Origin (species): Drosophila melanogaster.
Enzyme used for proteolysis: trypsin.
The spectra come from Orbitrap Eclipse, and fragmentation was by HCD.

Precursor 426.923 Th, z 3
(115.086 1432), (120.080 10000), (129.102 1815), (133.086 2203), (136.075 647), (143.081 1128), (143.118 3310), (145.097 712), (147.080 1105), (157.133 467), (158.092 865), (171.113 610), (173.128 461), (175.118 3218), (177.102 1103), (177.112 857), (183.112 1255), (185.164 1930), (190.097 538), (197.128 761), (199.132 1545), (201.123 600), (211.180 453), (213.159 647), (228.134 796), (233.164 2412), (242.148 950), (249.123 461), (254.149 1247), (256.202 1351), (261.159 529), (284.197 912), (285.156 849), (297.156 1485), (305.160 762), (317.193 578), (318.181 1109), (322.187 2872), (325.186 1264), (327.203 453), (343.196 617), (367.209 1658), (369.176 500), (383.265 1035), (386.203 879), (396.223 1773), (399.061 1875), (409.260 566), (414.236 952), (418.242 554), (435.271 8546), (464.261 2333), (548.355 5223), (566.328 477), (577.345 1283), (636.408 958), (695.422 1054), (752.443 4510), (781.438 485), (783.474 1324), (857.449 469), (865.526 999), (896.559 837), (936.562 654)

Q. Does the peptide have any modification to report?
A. No, none.

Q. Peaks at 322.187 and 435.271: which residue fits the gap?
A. The gap equals 113.084 and corresponds to leucine or isoleucine (L/I), which has a residue mass of 113.084.

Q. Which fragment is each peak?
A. 115.09 a2, 120.08 imm F, 143.08 b2, 143.12 internal AV-CO, 158.09 y1-NH3, 171.11 internal AV, 173.13 internal VT-CO, 175.12 y1, 183.11 internal VT-H2O, 201.12 internal VT, 233.16 internal FI-CO, 242.15 b3, 261.16 internal FI, 305.16 y2-NH3, 318.18 internal IGF, 322.19 y2, 325.19 b4-H2O, 343.20 b4, 396.22 b5-H2O, 414.24 b5, 418.24 y3-NH3, 435.27 y3, 548.36 y4, 566.33 b7-H2O, 695.42 y5, 752.44 y6, 865.53 y7, 936.56 y8

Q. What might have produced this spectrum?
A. AAVTAIGFILFR
Est. probability: 0.99

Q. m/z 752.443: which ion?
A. What appears at m/z 752.443 is y6, namely the last 6 residues (GFILFR), charge 1+.